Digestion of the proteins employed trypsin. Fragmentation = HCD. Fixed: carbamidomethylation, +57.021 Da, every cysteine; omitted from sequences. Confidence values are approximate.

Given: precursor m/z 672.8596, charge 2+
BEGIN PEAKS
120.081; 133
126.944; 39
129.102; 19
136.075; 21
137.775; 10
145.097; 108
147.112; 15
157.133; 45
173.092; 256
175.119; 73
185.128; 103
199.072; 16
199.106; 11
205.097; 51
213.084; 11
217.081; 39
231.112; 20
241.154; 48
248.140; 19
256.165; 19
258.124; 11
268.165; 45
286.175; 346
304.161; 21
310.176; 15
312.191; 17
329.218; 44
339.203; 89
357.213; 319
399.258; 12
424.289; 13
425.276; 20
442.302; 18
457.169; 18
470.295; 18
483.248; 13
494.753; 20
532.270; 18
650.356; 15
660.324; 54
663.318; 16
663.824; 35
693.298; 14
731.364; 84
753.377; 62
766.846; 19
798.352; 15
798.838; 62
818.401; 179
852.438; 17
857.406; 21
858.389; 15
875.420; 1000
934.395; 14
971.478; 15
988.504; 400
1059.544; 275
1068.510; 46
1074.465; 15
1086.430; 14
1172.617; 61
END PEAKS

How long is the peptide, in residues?
It contains 13 residues.

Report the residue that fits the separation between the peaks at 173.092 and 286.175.
The gap is 113.083, which matches leucine or isoleucine (L/I), residue mass 113.084.

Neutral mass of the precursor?
1343.705 Da. Working: subtract the proton mass 1.00728 from the m/z, then multiply by 2.

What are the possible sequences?
TALAIGSAQEVQ(deam)R
How sure: 98%

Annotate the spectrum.
mz,ion
875.42,y8
988.50,y9
286.18,b3
357.21,b4
1059.54,y10
173.09,b2
818.40,y7
145.10,a2
185.13,internal AL
339.20,b4-18
731.36,y6
175.12,y1
1172.62,y11
660.32,y5
268.17,b3-18
157.13,internal AL-28
329.22,a4
304.16,y2
857.41,y8-18
494.75,y9^2
256.17,internal ALA
470.30,b5
442.30,a5
532.27,y4
858.39,y8-17
971.48,y9-17